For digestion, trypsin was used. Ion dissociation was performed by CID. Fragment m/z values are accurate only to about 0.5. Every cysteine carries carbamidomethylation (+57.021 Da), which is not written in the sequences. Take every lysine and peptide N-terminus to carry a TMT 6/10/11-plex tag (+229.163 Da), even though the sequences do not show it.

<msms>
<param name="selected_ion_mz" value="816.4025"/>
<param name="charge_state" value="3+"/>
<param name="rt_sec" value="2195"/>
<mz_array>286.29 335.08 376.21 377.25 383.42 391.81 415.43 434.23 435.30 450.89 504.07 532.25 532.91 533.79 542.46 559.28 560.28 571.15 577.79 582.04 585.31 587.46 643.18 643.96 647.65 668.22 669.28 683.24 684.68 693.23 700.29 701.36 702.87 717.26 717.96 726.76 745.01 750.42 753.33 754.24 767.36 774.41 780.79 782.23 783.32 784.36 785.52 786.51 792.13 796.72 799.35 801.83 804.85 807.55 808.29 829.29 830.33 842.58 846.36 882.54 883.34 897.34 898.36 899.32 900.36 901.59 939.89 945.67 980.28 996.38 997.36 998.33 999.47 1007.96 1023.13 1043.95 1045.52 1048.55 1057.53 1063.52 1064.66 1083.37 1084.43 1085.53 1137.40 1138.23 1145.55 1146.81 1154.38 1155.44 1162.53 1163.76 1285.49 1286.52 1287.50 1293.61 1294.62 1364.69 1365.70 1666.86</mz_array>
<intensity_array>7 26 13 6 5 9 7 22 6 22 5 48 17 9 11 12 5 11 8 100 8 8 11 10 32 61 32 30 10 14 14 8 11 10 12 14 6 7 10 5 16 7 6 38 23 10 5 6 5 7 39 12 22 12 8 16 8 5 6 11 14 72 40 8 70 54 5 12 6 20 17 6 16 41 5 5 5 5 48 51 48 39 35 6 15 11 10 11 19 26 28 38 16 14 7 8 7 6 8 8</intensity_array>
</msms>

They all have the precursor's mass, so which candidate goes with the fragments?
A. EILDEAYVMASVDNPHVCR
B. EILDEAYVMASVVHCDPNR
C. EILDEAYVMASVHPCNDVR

Candidate A. Ion types: b and y; matched: 27 for A, 19 for B and 19 for C.

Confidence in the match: 0.99
Assignments: 335.08 = y2 +CR; 434.23 = y3 +V; 571.15 = y4 +H; 286.29 = y4++; 668.22 = y5 +P; 782.23 = y6 +N; 391.81 = y6++; 897.34 = y7 +D; 996.38 = y8 +V; 1083.37 = y9 +S; 542.46 = y9++; 1154.38 = y10 +A; 577.79 = y10++; 1285.49 = y11 +M; 643.18 = y11++; 693.23 = y12++ +V; 774.41 = y13++ +Y; 585.31 = b3 +EIL; 700.29 = b4 +D; 829.29 = b5 +E; 900.36 = b6 +A; 450.89 = b6++; 1063.52 = b7 +Y; 532.25 = b7++; 1162.53 = b8 +V; 1293.61 = b9 +M; 647.65 = b9++; 1364.69 = b10 +A; 726.76 = b11++ +S; 1007.96 = b16++; 717.26 = b11-H2O++; 1137.40 = y10-NH3 or b18++; 435.30 = y3 M+1; 669.28 = y5 M+1; 701.36 = b4 M+1; 783.32 = y6 M+1; 830.33 = b5 M+1; 898.36 = y7 M+1; 1286.52 = y11 M+1; 1294.62 = b9 M+1